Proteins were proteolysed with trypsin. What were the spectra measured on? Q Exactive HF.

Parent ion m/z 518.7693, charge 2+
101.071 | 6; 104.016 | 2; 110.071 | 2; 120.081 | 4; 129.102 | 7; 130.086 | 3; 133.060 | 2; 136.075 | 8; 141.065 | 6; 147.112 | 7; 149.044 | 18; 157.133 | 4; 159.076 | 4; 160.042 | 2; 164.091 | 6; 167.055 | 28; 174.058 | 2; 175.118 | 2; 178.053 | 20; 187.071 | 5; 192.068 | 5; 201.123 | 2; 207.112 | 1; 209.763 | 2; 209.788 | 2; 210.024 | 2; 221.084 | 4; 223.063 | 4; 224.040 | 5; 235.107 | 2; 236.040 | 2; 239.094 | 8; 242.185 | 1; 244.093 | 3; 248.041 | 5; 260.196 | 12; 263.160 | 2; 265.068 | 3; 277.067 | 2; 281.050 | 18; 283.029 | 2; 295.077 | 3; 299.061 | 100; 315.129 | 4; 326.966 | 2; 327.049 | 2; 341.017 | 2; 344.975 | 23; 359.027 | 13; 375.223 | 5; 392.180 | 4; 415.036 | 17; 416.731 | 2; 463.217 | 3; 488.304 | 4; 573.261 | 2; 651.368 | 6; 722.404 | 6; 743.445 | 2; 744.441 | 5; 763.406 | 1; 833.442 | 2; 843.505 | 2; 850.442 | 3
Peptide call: ADQAYIDIK
Match confidence: 99%
PTMs: none
Elemental formula: C46H73N11O16
Calculated monoisotopic mass: 1035.5237 Da
Explained intensity: 19%
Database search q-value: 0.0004
Order not shown by the fragments: A1-D2
Peak labels:
y_2 260.196
Y immonium 136.075
y_1-H2O 129.102
y_1 147.112
Q immonium 101.071
y_5 651.368
y_6 722.404
y_3 375.223
b_2 187.071
y_4 488.304
b_3 315.129
a_2 159.076
y_1-NH3 130.086
y_7-NH3 833.442
y_7-H2O++ 416.731
y_2-H2O 242.185